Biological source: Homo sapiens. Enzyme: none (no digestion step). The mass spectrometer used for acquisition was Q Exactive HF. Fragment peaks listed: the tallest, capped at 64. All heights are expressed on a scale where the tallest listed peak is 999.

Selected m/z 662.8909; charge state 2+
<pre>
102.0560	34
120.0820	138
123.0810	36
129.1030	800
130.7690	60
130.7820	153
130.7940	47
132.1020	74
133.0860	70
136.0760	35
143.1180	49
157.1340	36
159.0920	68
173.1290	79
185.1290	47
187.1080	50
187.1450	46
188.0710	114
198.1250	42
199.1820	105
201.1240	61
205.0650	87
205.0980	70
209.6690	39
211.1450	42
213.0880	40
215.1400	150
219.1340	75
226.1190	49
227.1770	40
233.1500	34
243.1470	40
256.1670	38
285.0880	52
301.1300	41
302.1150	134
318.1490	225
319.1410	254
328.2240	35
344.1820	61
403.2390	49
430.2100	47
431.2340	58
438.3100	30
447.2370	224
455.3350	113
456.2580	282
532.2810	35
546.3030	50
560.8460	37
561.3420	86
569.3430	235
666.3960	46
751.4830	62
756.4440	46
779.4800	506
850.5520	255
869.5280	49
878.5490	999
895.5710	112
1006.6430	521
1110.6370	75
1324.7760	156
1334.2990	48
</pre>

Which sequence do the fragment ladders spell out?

The precursor has m/z 662.8909 and charge 2+, which gives a neutral mass of 1323.767 Da.

y ladder (C-terminus first), start = water + proton (19.018):
y1 205.0980: +186.0802 = W
y2 319.1410: +114.0430 = N
y3 447.2370: +128.0960 = K
y4 546.3030: +99.0660 = V
y6 756.4440: +210.1410 = a gap (could be L/I + P, in either order)
y7 869.5280: +113.0840 = L/I
Gap from the last y ion to MH+: 455.25 = unidentified residues

b ladder, read from the N-terminal end, beginning with a proton (1.007):
b(n) 456.2580: +455.2507 = unidentified residues
b(n) 569.3430: +113.0850 = L/I
b(n) 666.3960: +97.0530 = P
b(n) 779.4800: +113.0840 = L/I
b(n) 878.5490: +99.0690 = V
b(n) 1006.6430: +128.0940 = K
Mass difference, last b ion to MH+ minus H2O: 300.12 = a gap (could be H + Y, or N + W, in either order)

Result: (455.2507 Da)LPLVKNW, incomplete where a mass is shown. Mass does not tell L from I, so L stands for either.

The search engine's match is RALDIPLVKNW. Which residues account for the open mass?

RALD weighs 455.249, for the gap of 455.2507.
Whole peptide: calculated 1323.766 Da, measured 1323.767.

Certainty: 0.99
Peak identities: b8 = 878.5490, b9 = 1006.6430, b7 = 779.4800, b4 = 456.2580, a8 = 850.5520, y2 = 319.1410, b5 = 569.3430, y3 = 447.2370, precursor = 1324.7760, y2-NH3 = 302.1150, y1 = 205.0980, W immonium = 159.0920, a7 = 751.4830, y4 = 546.3030, y7 = 869.5280, y3-NH3 = 430.2100, int. AL = 185.1290, b6 = 666.3960, y6 = 756.4440, int. IP = 211.1450, y2-H2O = 301.1300, int. KN = 243.1470, b10^2 = 560.8460, int. AL-CO = 157.1340, int. PLVK = 438.3100